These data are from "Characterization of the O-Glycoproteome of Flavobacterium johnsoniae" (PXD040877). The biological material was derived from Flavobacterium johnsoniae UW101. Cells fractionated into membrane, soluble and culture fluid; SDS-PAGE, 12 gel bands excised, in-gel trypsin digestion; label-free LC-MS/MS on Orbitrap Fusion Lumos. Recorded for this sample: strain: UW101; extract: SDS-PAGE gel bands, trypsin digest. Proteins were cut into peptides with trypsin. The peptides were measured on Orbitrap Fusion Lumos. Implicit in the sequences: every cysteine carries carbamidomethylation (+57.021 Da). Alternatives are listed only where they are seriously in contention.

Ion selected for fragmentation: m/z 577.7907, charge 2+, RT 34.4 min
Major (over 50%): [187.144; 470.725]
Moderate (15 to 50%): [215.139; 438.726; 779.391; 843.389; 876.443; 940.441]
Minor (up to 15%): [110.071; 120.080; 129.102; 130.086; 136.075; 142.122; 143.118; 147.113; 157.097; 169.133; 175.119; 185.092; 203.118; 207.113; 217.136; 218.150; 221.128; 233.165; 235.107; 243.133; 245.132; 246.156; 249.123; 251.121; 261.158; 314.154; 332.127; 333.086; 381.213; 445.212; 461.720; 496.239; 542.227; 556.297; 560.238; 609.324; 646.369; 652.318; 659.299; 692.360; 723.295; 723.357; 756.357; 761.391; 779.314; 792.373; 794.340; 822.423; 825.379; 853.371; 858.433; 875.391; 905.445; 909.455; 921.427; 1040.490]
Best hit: TIPSM[Oxidation]LDYAK
Confidence in the match: confident
Formula: C51H83N11O17S; Monoisotopic mass: 1153.5689 Da; Matched intensity: 73%; Backbone bonds with an ion: 8 of 9; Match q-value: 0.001; Protein: Phosphoserine aminotransferase (serC, A5FH28); Position in protein: 216-225; Protein's organism: Flavobacterium johnsoniae; Measured neutral mass: 1153.567 Da
Peak annotations: y1+ = 147.113; y2+ = 218.150; y3+ = 381.213; y4+ = 496.239; y5+ = 609.324; y6+ = 756.357; y7+ = 843.389; y8+ = 940.441; y8++ = 470.725; b2+ = 215.139; y1-H2O+ = 129.102; y1-NH3+ = 130.086; y6-CH4SO+ = 692.360; y7-CH4SO+ = 779.391; y7-H2O+ = 825.379; y8-CH4SO+ = 876.443; y8-CH4SO++ = 438.726; y8-H2O++ = 461.720; a2+ = 187.144; internal-PS-CO = 157.097; internal-PS = 185.092; internal-YA-CO = 207.113; internal-YA = 235.107; internal-PSM[Oxidation] = 332.127; internal-IPSM[Oxidation] = 445.212; internal-PSM[Oxidation]LD = 560.238; immonium Y = 136.075
Probable co-eluting peptide: IMSVAGAYWR (2+), giving y1+ = 175.119; b2+ = 245.132; y5+ = 652.318; y6+ = 723.357; y7+ = 822.423; y8+ = 909.455; y9+ = 1040.490